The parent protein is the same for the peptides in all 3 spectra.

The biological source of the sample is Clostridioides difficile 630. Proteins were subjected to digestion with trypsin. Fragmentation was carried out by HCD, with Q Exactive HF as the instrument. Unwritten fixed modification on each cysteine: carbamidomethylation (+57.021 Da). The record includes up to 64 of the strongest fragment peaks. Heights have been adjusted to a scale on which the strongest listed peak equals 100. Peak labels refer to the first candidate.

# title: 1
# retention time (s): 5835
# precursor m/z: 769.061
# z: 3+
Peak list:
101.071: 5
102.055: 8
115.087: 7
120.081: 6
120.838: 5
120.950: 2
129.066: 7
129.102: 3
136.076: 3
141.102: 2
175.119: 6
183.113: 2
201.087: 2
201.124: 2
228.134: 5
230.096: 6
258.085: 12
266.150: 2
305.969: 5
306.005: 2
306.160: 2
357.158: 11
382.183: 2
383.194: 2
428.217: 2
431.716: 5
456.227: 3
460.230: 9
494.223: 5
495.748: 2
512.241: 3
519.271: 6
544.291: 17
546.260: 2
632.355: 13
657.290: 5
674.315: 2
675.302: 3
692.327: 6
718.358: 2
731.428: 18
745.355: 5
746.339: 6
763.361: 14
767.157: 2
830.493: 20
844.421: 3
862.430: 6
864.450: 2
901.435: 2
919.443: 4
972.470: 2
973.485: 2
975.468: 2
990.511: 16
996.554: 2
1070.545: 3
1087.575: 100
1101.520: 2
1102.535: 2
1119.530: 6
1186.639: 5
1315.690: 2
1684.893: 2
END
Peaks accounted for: a1 101.071; imm E 102.055; internal GA 129.066; imm Y 136.076; y1 175.119; internal AE 201.087; internal LN 228.134; y2 306.160; internal VPC 357.158; b4 428.217; internal VPCV 456.227; b5-NH3 512.241; y4 519.271; y9++ 544.291; y5 632.355; b6-H2O 674.315; b6-NH3 675.302; b6 692.327; y6 731.428; b7-H2O 745.355; b7-NH3 746.339; b7 763.361; y7 830.493; b8-H2O 844.421; b8 862.430; b9-H2O 901.435; b9 919.443; b10-H2O 972.470; y8-NH3 973.485; y8 990.511; y9-NH3 1070.545; y9 1087.575; b11-H2O 1101.520; b11 1119.530; y10 1186.639; y11 1315.690
What it could be:
1) QEGITYAVGAEVPCVVLNVMR, 99%

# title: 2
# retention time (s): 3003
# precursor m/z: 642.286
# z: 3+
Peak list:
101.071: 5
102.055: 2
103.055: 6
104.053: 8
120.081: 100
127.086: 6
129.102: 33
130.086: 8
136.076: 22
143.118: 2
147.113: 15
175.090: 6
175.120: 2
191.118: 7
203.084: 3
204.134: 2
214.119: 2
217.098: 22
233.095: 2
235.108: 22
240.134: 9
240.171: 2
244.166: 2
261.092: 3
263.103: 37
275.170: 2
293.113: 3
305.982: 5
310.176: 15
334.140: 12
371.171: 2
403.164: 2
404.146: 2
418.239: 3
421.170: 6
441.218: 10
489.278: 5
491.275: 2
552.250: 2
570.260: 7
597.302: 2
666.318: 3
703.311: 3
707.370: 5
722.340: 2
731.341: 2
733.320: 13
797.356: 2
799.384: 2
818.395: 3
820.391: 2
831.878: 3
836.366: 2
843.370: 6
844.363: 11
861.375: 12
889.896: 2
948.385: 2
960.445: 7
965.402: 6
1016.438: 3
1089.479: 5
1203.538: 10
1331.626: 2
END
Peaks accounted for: imm Q 101.071; imm E 102.055; imm M 104.053; imm F 120.081; y1-H2O 129.102; y1-NH3 130.086; imm Y 136.076; y1 147.113; internal AM-CO 175.090; internal AM 203.084; internal ME-CO 233.095; a2 235.108; internal ME 261.092; b2 263.103; internal YE 293.113; y2 310.176; b3 334.140; internal QYE-H2O 403.164; internal QYE 421.170; y3 441.218; y4-H2O 552.250; y4 570.260; y10++ 666.318; y5 733.320; y13++ 831.878; b7 836.366; y6-H2O 843.370; y6-NH3 844.363; y6 861.375; b8-NH3 948.385; y7 960.445; b8 965.402; y8 1089.479; y9 1203.538; y10 1331.626
What it could be:
1) FDAMEKNEVQYEMYK, 99%

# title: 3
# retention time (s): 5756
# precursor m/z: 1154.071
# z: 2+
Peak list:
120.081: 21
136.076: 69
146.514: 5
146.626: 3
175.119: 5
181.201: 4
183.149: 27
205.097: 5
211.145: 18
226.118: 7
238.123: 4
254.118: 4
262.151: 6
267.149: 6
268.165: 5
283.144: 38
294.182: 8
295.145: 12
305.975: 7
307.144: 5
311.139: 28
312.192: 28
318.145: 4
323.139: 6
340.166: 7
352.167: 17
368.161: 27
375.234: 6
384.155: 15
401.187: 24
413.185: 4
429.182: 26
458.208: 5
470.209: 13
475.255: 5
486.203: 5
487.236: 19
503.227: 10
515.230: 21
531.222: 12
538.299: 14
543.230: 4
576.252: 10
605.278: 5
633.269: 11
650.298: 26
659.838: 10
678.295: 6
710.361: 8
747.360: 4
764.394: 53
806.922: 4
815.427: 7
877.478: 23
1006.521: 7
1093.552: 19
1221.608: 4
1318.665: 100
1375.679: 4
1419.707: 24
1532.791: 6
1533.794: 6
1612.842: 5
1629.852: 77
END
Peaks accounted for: imm F 120.081; imm Y 136.076; y1 175.119; internal PI-CO 183.149; internal FG 205.097; internal PI 211.145; internal PQ 226.118; y2 262.151; internal FF-CO 267.149; a2 283.144; internal PIT-H2O 294.182; internal FF 295.145; b2 311.139; internal PIT 312.192; internal GYP 318.145; internal FFG 352.167; internal FGY 368.161; y3 375.234; b3 458.208; internal YPIT 475.255; a4 487.236; b4 515.230; y4 538.299; a5 650.298; y11++ 659.838; b5 678.295; y12++ 710.361; y6-NH3 747.360; y6 764.394; y14-NH3++ 806.922; y14++ 815.427; y7 877.478; y8 1006.521; y9 1093.552; y10 1221.608; y11 1318.665; y12 1419.707; y13 1532.791; y13 isotope 1533.794; y14 1629.852
What it could be:
1) YFFGYPITPQSELPEYLSR, 99%

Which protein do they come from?
Ferredoxin/flavodoxin oxidoreductase,alpha subunit (CD630_01160, Q18CK8).

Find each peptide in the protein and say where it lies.
YFFGYPITPQSELPEYLSR (23-41), QEGITYAVGAEVPCVVLNVMR (86-106), FDAMEKNEVQYEMYK (230-244).

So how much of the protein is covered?
55 of 359 residues covered (15%).